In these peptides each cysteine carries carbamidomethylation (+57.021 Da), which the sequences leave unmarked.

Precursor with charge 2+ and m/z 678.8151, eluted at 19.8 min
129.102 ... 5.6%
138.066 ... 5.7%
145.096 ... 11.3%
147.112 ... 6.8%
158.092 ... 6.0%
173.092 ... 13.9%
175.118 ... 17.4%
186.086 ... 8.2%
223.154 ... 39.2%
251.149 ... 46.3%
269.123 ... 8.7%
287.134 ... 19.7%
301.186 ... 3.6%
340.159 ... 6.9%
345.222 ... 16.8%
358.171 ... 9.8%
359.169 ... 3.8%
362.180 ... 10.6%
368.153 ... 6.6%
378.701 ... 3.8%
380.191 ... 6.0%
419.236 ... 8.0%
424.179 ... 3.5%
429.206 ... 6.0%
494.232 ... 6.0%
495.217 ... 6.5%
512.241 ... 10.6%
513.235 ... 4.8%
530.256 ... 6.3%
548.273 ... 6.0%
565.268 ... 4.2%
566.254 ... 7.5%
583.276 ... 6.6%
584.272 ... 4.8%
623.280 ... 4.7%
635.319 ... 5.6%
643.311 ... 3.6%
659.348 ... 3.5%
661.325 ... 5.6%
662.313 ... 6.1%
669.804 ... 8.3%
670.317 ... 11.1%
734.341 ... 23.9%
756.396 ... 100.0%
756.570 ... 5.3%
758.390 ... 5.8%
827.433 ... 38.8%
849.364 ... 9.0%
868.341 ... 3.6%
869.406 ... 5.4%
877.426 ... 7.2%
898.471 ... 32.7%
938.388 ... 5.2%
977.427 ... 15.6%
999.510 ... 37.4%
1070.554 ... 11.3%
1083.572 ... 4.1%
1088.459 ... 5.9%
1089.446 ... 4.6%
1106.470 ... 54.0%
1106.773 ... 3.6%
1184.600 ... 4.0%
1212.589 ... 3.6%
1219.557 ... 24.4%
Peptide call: HLEQDGEEPFR
Confidence: confident
Molecular formula: C58H85N17O21; Precursor mass error: +3.7 ppm; Intensity explained: 38%; Bonds covered: 8 of 10; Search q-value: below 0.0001; From protein: TPR_REGION domain-containing protein (ttc-37, Q9BKR2); Protein positions: 1066-1076; Observed mass: 1355.616 Da
Peak assignments:
y9 1106.470
b2 251.149
a2 223.154
y10 1219.557
y6 734.341
y1 175.118
y8 977.427
b3-H2O 362.180
y7 849.364
parent-H2O²⁺ 669.804
y3 419.236
b3 380.191
y4 548.273
y1-NH3 158.092
y9-H2O 1088.459
b8 938.388
b5 623.280
y9-NH3 1089.446
y6-NH3²⁺ 359.169

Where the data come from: Taxon: Caenorhabditis elegans. The proteins were cleaved with trypsin. The instrument in this experiment was Orbitrap Exploris 480; ions were fragmented by HCD.